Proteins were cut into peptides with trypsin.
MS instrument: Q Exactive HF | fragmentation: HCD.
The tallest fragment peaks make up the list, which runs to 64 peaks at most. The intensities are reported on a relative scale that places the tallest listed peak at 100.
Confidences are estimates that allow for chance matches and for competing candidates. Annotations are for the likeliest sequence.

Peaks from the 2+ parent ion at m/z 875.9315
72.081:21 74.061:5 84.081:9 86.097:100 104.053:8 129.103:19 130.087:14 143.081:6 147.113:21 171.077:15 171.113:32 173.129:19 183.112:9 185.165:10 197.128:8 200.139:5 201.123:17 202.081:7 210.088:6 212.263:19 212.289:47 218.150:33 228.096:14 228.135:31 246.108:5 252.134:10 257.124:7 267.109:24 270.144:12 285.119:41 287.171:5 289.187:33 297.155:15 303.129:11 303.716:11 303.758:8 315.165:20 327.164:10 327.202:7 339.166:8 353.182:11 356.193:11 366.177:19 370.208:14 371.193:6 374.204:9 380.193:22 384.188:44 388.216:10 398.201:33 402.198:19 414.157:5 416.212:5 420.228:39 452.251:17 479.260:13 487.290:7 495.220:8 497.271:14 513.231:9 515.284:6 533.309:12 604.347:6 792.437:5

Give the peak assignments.
147.113 → y1
218.150 → y2
289.187 → y3
420.228 → y4
533.309 → y5
604.347 → y6
792.437 → y8
171.113 → b2
228.135 → b3
315.165 → b4
416.212 → b5
515.284 → b6
129.103 → y1-H2O
130.087 → y1-NH3
201.123 → y2-NH3
297.155 → b4-H2O
398.201 → b5-H2O
497.271 → b6-H2O
200.139 → a3
287.171 → a4
388.216 → a5
487.290 → a6
143.081 → internal AA
202.081 → internal GGS
228.096 → internal GST-H2O
246.108 → internal GST
303.129 → internal GGST
72.081 → Imm-V
74.061 → Imm-T
84.081 → Imm-K-NH3
86.097 → Imm-L/I
104.053 → Imm-M

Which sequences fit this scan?
IGGSTVEAEDTSALMAAK (99%)

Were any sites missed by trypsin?
Zero missed sites.

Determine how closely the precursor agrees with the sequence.
By calculation the m/z is 875.9300, which means an error of +1.7 ppm.